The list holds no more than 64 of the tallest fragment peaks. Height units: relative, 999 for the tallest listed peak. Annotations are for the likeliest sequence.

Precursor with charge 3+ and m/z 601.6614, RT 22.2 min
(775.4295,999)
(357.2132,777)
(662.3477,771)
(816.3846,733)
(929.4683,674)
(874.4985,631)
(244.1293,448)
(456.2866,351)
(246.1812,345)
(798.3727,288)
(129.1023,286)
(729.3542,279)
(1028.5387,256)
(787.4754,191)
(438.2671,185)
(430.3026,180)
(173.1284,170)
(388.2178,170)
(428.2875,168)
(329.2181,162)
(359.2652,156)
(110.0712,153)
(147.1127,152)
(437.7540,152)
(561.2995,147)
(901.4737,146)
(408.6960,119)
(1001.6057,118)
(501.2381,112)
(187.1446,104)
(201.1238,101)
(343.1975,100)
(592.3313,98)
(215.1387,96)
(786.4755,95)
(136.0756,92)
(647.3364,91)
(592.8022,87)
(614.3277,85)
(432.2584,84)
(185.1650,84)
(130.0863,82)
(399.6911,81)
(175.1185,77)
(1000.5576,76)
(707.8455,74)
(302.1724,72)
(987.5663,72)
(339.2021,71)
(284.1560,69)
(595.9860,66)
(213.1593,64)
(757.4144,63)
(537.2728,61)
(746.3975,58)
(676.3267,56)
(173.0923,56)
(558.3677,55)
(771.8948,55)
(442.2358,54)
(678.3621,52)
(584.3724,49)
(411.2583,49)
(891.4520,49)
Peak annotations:
m/z 775.4295: y6
m/z 662.3477: y5
m/z 816.3846: b7
m/z 929.4683: b8
m/z 874.4985: y7
m/z 798.3727: b7-H2O
m/z 129.1023: y1-H2O
m/z 729.3542: b6
m/z 1028.5387: b9
m/z 173.1284: SI-CO internal
m/z 388.2178: y6²⁺
m/z 147.1127: y1
m/z 437.7540: y7²⁺
m/z 561.2995: y4
m/z 901.4737: a8
m/z 408.6960: b7²⁺
m/z 501.2381: b4
m/z 187.1446: LT-CO internal
m/z 201.1238: SI internal
m/z 215.1387: LT internal
m/z 614.3277: b5
m/z 432.2584: y3
m/z 185.1650: IV-CO internal
m/z 130.0863: y1-NH3
m/z 399.6911: b7-H2O²⁺
m/z 595.9860: prec-NH3³⁺
m/z 213.1593: IV internal
m/z 757.4144: y6-H2O
Assignment: NRTEIDSIVLTEREK
Estimated confidence: 99%
Modifications: none
Monoisotopic mass: 1801.9534 Da
Backbone bonds with an ion: 10 of 14
Protein's organism: Akkermansia muciniphila
Residues the ladder does not order: N1-E4, R13-E14

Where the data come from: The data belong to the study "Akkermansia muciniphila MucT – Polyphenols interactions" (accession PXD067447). Species of origin: Akkermansia muciniphila ATCC BAA-835. enzyme=trypsin. For these measurements the instrument was Orbitrap Exploris 480 and fragmentation was done by HCD.